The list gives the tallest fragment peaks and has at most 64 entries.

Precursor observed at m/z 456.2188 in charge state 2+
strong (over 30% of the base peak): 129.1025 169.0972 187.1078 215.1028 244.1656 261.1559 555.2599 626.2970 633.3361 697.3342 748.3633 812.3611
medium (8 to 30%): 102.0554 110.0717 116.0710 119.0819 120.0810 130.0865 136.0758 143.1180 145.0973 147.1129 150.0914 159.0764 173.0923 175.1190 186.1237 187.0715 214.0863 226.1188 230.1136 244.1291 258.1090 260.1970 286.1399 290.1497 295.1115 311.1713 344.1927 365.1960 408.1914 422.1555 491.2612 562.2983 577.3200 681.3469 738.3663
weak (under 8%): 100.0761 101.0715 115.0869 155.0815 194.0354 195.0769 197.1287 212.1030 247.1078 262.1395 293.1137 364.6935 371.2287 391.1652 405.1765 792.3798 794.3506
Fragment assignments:
* 147.1129 = y1
* 261.1559 = y2
* 408.1914 = y3
* 555.2599 = y4
* 626.2970 = y5
* 697.3342 = y6
* 812.3611 = y7
* 215.1028 = b2
* 286.1399 = b3
* 129.1025 = y1-H2O
* 130.0865 = y1-NH3
* 244.1291 = y2-NH3
* 344.1927 = y3-CH4SO
* 391.1652 = y3-NH3
* 491.2612 = y4-CH4SO
* 562.2983 = y5-CH4SO
* 633.3361 = y6-CH4SO
* 748.3633 = y7-CH4SO
* 794.3506 = y7-H2O
* 187.1078 = a2
* 159.0764 = DA-CO internal
* 187.0715 = DA internal
* 258.1090 = DAA internal
* 290.1497 = AAF internal
* 295.1115 = FM(ox) internal
* 405.1765 = DAAF internal
* 120.0810 = immonium F
First choice: VDAAFM(ox)NK
Conf.: almost certain, 99%
Molecular formula: C39H62N10O13S | Precursor mass error: +1.3 ppm | Observed mass: 910.423 Da

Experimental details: Sample: Homo sapiens. Fragmented by HCD.